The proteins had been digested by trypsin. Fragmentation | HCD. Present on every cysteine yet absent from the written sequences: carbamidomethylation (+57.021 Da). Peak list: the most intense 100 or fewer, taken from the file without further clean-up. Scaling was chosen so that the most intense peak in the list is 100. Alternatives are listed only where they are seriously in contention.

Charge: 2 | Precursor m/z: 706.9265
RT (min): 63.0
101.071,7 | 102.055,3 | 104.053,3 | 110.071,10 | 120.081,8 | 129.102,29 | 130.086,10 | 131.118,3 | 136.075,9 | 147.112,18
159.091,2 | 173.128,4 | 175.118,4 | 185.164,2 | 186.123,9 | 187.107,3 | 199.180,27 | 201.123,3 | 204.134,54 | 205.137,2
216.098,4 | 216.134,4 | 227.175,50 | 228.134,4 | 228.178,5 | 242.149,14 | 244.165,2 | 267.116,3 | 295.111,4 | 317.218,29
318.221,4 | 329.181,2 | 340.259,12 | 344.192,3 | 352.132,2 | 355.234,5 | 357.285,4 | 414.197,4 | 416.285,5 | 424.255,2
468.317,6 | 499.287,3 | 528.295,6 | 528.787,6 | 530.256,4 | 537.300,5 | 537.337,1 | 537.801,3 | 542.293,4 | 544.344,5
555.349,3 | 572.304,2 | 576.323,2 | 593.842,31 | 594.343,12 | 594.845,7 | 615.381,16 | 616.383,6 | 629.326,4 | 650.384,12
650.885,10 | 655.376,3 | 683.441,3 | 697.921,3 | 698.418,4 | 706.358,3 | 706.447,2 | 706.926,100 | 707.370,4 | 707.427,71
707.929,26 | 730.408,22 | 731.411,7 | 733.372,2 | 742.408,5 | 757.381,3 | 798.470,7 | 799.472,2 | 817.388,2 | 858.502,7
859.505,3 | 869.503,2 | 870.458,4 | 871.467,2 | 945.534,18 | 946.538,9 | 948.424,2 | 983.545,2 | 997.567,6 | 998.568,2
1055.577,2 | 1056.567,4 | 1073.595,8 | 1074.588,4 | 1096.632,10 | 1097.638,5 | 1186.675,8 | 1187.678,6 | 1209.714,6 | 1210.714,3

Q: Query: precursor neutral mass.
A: 1411.838 Da = 2 × (m/z − 1.00728).

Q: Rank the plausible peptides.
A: ILLQSKN[Deamidated]AGAVIGK
Estimated confidence: very strong, 99%

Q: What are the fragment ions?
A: {"101.071": "imm. Q", "129.102": "y1-H2O", "130.086": "y1-NH3", "147.112": "y1", "186.123": "y2-H2O", "187.107": "y2-NH3", "199.180": "a2", "204.134": "y2", "205.137": "y2 13C", "216.098": "QS internal", "216.134": "SK internal", "227.175": "b2", "228.134": "GAV internal", "228.178": "b2 13C", "242.149": "LQ internal", "317.218": "y3", "318.221": "y3 13C", "329.181": "LQS internal", "340.259": "b3", "344.192": "QSK internal", "355.234": "LLQ internal", "416.285": "y4", "468.317": "b4", "499.287": "b10++", "528.295": "y11-H2O++", "528.787": "y11-NH3++", "537.300": "y11++", "537.337": "b5-H2O", "537.801": "y11++ 13C", "544.344": "y6", "555.349": "b5", "593.842": "y12++", "594.343": "y12++ 13C", "594.845": "y12++ 13C2", "615.381": "y7", "616.383": "y7 13C", "650.384": "y13++", "650.885": "y13++ 13C", "683.441": "b6", "697.921": "parent-H2O++", "698.418": "parent-NH3++", "706.926": "parent++", "707.427": "parent++ 13C", "707.929": "parent++ 13C2", "730.408": "y8", "731.411": "y8 13C", "798.470": "b7", "799.472": "b7 13C", "858.502": "y9", "859.505": "y9 13C", "869.503": "b8", "945.534": "y10", "946.538": "y10 13C", "997.567": "b10", "998.568": "b10 13C", "1055.577": "y11-H2O", "1056.567": "y11-NH3", "1073.595": "y11", "1096.632": "b11", "1097.638": "b11 13C", "1186.675": "y12", "1187.678": "y12 13C", "1209.714": "b12", "1210.714": "b12 13C"}

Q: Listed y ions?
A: y1, y2, y3, y4, y6, y7, y8, y9, y10, y11, y12 and y13.

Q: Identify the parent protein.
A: Heterogeneous nuclear ribonucleoprotein K (HNRNPK, P61978), residues 47 to 60.

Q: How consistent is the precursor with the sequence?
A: The expected m/z is 706.9272, making the error -1.0 ppm.